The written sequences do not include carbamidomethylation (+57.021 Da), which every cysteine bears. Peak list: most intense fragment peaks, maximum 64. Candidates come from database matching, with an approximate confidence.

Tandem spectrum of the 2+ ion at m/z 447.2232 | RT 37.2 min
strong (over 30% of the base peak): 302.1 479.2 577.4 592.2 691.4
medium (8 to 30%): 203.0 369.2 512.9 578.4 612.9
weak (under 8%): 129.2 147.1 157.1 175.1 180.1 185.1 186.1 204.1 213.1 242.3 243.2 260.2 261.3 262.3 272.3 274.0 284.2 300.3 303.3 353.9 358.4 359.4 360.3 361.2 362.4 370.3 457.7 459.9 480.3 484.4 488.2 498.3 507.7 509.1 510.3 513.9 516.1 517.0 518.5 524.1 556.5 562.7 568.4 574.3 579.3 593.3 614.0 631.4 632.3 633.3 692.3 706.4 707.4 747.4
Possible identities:
1. SDVITCAK, 99%
PTMs: only the fixed ones; Theoretical neutral mass: 892.4324 Da; Precursor mass error: -0.6 ppm; Explained intensity: 64%; Cleavages seen: 5 of 7; Protein's organism: Bdellovibrio bacteriovorus; Order not fixed by the main ion series: S1-D2, C6-A7
Peak annotations:
147.1: y1+
175.1: a2+
185.1: b2-H2O+
203.0: b2+
274.0: a3+
302.1: b3+
479.2: y4+
480.3: y4+ iso1
498.3: b5-H2O+
516.1: b5+
517.0: b5+ iso1
574.3: y5-H2O+
592.2: y5+
593.3: y5+ iso1
691.4: y6+
692.3: y6+ iso1
747.4: b7+

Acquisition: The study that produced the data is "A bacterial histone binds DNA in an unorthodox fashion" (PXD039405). The sample: organism: Bdellovibrio bacteriovorus; material: cells; extract: sucrose gradient top fraction (soluble cytosolic proteins); method: LTQ Orbitrap Velos, CID, 120 min stepped gradient. The digest was prepared with trypsin. Fragmentation | CID. Fragment m/z values are accurate only to about 0.5.